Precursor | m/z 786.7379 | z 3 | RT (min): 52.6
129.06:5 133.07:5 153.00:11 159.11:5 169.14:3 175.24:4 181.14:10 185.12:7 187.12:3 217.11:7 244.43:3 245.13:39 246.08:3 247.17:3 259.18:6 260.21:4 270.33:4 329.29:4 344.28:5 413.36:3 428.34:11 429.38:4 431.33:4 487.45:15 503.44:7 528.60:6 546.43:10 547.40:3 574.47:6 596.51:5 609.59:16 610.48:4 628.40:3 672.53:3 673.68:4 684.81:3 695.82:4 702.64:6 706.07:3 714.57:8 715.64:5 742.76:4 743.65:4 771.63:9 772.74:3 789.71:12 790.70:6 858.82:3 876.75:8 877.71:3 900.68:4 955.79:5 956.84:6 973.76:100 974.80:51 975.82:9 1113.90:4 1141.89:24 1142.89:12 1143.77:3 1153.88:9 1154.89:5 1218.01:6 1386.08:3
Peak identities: 175.24 (y1) | 503.44 (y5) | 574.47 (y6) | 702.64 (y7) | 789.71 (y8) | 876.75 (y9) | 1218.01 (y12) | 609.59 (y12²⁺) | 428.34 (b3) | 672.53 (b5) | 1141.89 (b10) | 487.45 (b8²⁺ or y10²⁺) | 771.63 (b6 or y8-H2O) | 973.76 (y10 or b8) | 429.38 (b3 isotope) | 790.70 (y8 isotope) | 877.71 (y9 isotope) | 1142.89 (b10 isotope)
Ranked matches:
* KLWPFVSDPAPM(ox)PSSQAAVSAR	99%
Modified residues: oxidation on M12 | Elemental formula: C106H164N28O31S | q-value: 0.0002 | Measured neutral mass: 2357.192 Da | Residues whose order the peaks leave open: K1-W3, P4-F5, V6-A10, P11-P13, A18-A21

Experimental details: Source species: Sus scrofa domesticus. Recorded for this sample: strain: Yorkshire; material: seminal plasma extracellular vesicles; extract: ultracentrifugation-isolated vesicles, urea lysis, FASP trypsin digest. Protease for the digest: trypsin. Fragmentation: HCD; instrument: Orbitrap Fusion. Fragments were measured at unit resolution, so match them within 0.5 m/z.